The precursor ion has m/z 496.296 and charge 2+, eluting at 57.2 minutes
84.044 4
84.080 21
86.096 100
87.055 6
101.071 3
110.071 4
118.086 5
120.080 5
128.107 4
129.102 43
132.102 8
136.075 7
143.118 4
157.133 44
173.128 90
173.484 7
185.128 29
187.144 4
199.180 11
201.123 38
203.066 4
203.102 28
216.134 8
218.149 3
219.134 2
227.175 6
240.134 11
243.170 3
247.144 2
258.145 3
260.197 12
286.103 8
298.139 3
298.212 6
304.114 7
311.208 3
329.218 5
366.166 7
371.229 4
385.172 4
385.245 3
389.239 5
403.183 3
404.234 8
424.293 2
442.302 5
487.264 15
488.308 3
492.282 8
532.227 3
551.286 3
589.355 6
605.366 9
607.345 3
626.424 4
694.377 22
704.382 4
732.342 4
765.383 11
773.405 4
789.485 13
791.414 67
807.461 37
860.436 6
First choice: ALISKIYPS
Probability: 98%
Calculated mass: 990.5750 Da
Share of listed intensity explained: 43%
Backbone bonds with an ion: 5 of 8
Peak assignments:
84.080,Imm-K-NH3
86.096,Imm-L/I
136.075,Imm-Y
157.133,a2
185.128,b2
203.102,y2
298.212,b3
311.208,internal ISK-H2O
329.218,internal ISK
366.166,y3
385.245,b4
404.234,y7++
442.302,internal LISK
492.282,internal SKIY
607.345,y5
626.424,b6
694.377,y6
789.485,b7
807.461,y7

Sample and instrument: Origin (species): Homo sapiens. The sample: run type: fraction series; strain: SK-N-MC expressing HLA-A*02:01; material: cells; health: Ewing sarcoma; treatment: interferon gamma; dose: 100 IU/mL; time: 24 h; extract: HLA class I peptides (bb7.2 immunoprecipitation); fraction: 8. Prep note: protease digestion skipped. Instrument = Orbitrap Fusion; fragmentation = HCD.